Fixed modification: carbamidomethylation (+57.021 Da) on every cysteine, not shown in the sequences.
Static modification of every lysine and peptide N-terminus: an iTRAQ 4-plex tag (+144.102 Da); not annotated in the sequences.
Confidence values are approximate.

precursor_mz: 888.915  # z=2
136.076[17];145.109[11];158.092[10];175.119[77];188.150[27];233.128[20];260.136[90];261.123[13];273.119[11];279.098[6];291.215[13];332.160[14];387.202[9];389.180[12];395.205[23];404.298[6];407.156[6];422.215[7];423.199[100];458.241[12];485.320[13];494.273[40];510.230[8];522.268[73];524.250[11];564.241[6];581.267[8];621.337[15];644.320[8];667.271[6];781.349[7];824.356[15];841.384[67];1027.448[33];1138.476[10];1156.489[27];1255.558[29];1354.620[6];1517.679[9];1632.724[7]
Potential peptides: {"DYVVEGEPYAGYDR": "confident, 99%"}
Elemental formula: C77[13C]3H113N18[15N]O27
Theoretical neutral mass: 1775.8124 Da
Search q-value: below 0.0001
Source protein: Glycosaminoglycan xylosylkinase (Fam20b, Q8VCS3)
Residues: 130-143
Neutral mass: 1775.815 Da
Order not shown by the fragments: G6-E7, P8-Y9, G11-D13
Peaks accounted for:
* 175.119 = y_1
* 510.230 = y_4
* 581.267 = y_5
* 841.384 = y_7
* 1027.448 = y_9
* 1156.489 = y_10
* 1255.558 = y_11
* 1354.620 = y_12
* 1517.679 = y_13
* 260.136 = b_1
* 423.199 = b_2
* 522.268 = b_3
* 621.337 = b_4
* 158.092 = y_1-NH3
* 273.119 = y_2-NH3
* 564.241 = y_5-NH3
* 824.356 = y_7-NH3
* 1138.476 = y_10-H2O
* 395.205 = a_2
* 494.273 = a_3
* 233.128 = internal PY-CO
* 261.123 = internal PY
* 279.098 = internal YD
* 332.160 = internal PYA
* 389.180 = internal PYAG
* 407.156 = internal AGYD
* 667.271 = internal PYAGYD
* 136.076 = Y immonium
* 145.109 = intact tag

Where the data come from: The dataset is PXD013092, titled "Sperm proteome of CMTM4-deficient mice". Organism of origin: Mus musculus. Sample conditions: material: sperm; itraq mix: Cmtm4 knockout and wild type. Protein digestion was performed with trypsin. MS instrument: Q Exactive.